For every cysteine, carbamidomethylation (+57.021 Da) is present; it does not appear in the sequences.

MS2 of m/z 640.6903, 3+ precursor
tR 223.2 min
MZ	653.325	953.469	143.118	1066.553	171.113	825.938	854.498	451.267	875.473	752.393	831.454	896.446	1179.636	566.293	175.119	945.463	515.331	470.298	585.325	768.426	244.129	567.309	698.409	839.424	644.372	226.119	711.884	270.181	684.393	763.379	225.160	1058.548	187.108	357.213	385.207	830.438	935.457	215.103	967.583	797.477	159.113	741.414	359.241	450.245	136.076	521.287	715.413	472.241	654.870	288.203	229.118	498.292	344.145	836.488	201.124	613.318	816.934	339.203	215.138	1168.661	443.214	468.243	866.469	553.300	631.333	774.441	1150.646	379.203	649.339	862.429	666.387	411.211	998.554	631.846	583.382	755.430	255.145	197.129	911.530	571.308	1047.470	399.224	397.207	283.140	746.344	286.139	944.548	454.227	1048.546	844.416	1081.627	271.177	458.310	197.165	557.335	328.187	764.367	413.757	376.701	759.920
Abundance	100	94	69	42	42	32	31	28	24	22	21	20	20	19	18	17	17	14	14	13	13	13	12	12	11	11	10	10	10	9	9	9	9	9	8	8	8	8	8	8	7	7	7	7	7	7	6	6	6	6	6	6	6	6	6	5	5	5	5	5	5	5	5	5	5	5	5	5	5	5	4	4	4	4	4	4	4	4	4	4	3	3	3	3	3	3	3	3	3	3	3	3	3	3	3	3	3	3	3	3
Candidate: GLVDLDKLLGGSVSDYIR - 99%
Chemical formula: C85H142N22O28; Theoretical neutral mass: 1919.0364 Da; Error: +6.6 ppm; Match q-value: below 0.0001; Observed mass: 1919.049 Da; Residues the ladder does not order: G1-L2
Assignments: 136.076 (immonium Y), 143.118 (a2), 159.113 (int SV-28), 171.113 (b2), 175.119 (y1), 187.108 (int SV), 201.124 (int DL-28), 215.103 (int VD), 229.118 (int DL), 244.129 (int DK), 270.181 (b3), 271.177 (y2-17), 288.203 (y2), 328.187 (int LVD), 344.145 (int DLD), 357.213 (a4), 376.701 (y6(2+)), 385.207 (b4), 411.211 (y7-18(2+)), 443.214 (int VDLD), 451.267 (y3), 470.298 (a5), 472.241 (int DLDK), 498.292 (b5), 566.293 (y4), 585.325 (a6), 613.318 (b6), 653.325 (y5), 711.884 (y13(2+)), 741.414 (b7), 752.393 (y6), 768.426 (y14(2+)), 816.934 (b16(2+)), 825.938 (y15(2+)), 836.488 (b8-18), 839.424 (y7), 854.498 (b8), 866.469 (y16-18(2+)), 875.473 (y16(2+)), 896.446 (y8), 935.457 (y9-18), 953.469 (y9), 967.583 (b9), 1048.546 (y10-18), 1066.553 (y10), 1081.627 (b11), 1150.646 (b12-18), 1168.661 (b12), 1179.636 (y11)

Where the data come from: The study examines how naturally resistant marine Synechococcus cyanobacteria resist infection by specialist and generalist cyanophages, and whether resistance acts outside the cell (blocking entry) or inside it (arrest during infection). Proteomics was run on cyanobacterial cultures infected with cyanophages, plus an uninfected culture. Conditions of this sample: organism: Synechococcus; treatment: cyanophage infection. The digesting enzyme was trypsin. Acquired on Q Exactive with HCD.